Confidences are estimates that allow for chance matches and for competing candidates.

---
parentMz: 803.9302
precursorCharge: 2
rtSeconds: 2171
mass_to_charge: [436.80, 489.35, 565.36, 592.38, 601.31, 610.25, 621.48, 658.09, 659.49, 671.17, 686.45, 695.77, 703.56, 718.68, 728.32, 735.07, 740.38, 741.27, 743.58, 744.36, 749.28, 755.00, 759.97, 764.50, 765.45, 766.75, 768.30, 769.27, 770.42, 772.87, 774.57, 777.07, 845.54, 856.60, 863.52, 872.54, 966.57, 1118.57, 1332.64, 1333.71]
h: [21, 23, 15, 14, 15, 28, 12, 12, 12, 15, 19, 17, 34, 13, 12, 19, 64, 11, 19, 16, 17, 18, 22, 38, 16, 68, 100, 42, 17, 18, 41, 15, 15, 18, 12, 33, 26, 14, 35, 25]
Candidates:
1) RTNAENE[Carbamidomethyl]FVTIKK | 10%
2) [Carbamidomethyl]-RTNAENEFVTIKK | 10%
3) RTNAE[Carbamidomethyl]NEFVTIKK | 10%
Precursor neutral mass: 1605.846 Da
Assignments under the best match: 489.35 is y4+ | 686.45 is b6+ | 872.54 is b7+ | 436.80 is b7++ | 1118.57 is b9+ | 1332.64 is b11+ | 1333.71 is b11+ isotope

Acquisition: In terms of species, the sample is from Homo sapiens. Digestion enzyme: trypsin. The instrument in this experiment was LTQ Orbitrap Elite; ions were fragmented by CID. Expect fragment mass errors of up to 0.5 m/z.